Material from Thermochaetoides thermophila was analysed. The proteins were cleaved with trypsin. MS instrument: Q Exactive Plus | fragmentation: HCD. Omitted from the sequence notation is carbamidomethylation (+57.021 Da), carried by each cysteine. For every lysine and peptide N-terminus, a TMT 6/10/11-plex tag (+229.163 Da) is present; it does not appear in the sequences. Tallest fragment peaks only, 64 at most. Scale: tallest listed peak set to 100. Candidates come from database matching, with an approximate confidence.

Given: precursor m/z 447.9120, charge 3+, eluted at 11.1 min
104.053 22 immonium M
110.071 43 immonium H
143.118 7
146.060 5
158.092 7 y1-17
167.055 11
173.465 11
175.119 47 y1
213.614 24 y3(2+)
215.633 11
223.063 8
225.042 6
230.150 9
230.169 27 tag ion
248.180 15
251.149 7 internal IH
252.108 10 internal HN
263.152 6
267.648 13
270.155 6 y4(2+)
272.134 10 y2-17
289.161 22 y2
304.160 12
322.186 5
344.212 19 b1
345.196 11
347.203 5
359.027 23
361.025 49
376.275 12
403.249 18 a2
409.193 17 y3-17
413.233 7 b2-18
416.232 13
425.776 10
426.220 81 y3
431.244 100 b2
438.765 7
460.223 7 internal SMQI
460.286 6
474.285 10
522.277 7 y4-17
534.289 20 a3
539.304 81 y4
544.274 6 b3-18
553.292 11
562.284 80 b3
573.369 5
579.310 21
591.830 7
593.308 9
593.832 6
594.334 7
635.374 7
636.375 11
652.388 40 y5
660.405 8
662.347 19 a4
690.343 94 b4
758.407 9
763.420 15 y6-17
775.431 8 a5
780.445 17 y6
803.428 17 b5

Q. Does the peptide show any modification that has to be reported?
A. None.

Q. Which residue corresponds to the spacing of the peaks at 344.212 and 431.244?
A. The gap amounts to 87.032; the matching residue is serine (S) at residue mass 87.032.

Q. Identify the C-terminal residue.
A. Arginine (R).

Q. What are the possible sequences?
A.
#1 NSMQIIHNR (99%)
Probably co-isolated: DAHQSLLATR (3+), giving 347.203 = y3; 416.232 = b2; 460.286 = y4; 553.292 = b3; 573.369 = y5; 660.405 = y6